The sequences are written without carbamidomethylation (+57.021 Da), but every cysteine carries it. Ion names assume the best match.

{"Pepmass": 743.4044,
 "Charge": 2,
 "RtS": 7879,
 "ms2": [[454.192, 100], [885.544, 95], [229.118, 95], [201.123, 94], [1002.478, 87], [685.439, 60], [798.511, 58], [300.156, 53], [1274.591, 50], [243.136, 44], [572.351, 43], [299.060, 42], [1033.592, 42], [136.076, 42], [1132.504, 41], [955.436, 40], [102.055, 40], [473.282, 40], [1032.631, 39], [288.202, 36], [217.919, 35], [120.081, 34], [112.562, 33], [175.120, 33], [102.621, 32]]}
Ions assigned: [(175.120, "y1"), (288.202, "y2"), (473.282, "y4"), (572.351, "y5"), (685.439, "y6"), (798.511, "y7"), (885.544, "y8"), (1032.631, "y9"), (454.192, "b5"), (201.123, "int SL"), (120.081, "immonium F")]
Putative peptide: [Gln->pyro-Glu]-QSSPAFSLLVNALR (prob. 99%)
Calculated mass: 1484.7987 Da; Mass error: -3.0 ppm; Intensity explained: 48%; Backbone bonds with an ion: 8 of 13; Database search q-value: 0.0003; Order not fixed by the main ion series: Q1-A5, N11-A12

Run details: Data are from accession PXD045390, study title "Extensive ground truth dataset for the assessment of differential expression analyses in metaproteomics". The peptides come from proteins digested with trypsin. Instrument = Orbitrap Exploris 480; fragmentation = HCD.